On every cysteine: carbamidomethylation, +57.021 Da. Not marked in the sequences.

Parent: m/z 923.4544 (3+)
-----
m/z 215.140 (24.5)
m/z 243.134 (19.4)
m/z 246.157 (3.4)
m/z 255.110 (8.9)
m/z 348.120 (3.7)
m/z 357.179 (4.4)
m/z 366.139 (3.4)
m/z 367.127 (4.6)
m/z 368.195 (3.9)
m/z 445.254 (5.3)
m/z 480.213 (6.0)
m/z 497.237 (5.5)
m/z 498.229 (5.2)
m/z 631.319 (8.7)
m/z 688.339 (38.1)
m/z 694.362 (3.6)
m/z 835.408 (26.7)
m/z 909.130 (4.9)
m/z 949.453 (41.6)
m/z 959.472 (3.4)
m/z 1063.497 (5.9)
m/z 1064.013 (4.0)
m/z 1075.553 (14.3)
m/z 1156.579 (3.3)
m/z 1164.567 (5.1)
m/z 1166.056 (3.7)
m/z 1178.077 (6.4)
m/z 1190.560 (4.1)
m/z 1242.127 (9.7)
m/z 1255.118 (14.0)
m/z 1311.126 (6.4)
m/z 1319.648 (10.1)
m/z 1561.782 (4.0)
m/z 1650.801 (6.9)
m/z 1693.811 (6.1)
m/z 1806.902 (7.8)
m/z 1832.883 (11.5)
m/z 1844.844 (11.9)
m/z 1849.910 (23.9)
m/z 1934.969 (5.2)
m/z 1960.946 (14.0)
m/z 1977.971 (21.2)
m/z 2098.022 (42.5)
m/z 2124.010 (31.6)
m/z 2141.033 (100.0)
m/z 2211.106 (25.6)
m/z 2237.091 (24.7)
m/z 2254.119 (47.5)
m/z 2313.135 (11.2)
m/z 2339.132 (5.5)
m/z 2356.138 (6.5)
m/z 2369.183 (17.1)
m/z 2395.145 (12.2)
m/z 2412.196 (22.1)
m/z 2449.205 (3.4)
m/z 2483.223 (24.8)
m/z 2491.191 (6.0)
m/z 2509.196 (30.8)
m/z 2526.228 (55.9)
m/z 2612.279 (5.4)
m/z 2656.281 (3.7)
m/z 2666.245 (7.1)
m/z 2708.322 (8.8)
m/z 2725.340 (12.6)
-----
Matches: {"LENGTIYQRPFGGQSK(carb)NFGGEQAAR": "very likely, 85%", "other": "long shot, 15%"}
PTMs: carbamylation on K16; Theoretical neutral mass: 2767.3426 Da; Error: -0.5 ppm; Intensity explained: 65%; Bonds covered: 15 of 24; Neutral mass: 2767.341 Da
Annotation: 246.157: y2; 445.254: y4; 631.319: y6; 688.339: y7; 835.408: y8; 949.453: y9; 1693.811: y16; 1849.910: y17; 1977.971: y18; 2141.033: y19; 2254.119: y20; 1178.077: y21²⁺; 2412.196: y22; 2526.228: y23; 243.134: b2; 357.179: b3; 1075.553: b9; 1561.782: b14; 1190.560: y11-NH3; 1832.883: y17-NH3; 1960.946: y18-NH3; 2124.010: y19-NH3; 2237.091: y20-NH3; 2395.145: y22-NH3; 2509.196: y23-NH3; 497.237: b5-H2O; 215.140: a2

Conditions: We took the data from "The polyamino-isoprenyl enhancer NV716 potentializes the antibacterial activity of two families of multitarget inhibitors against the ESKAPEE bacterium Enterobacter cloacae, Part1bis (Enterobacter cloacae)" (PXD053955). Sample organism: Enterobacter cloacae. Experimental condition: strain: ATCC 23355; material: cell lysate; extract: streptavidin enrichment of click-labelled proteins. The digestion used trypsin. The spectra were recorded on Q Exactive Plus. Fragment peaks have been charge-reduced to 1+ wherever their charge could be determined.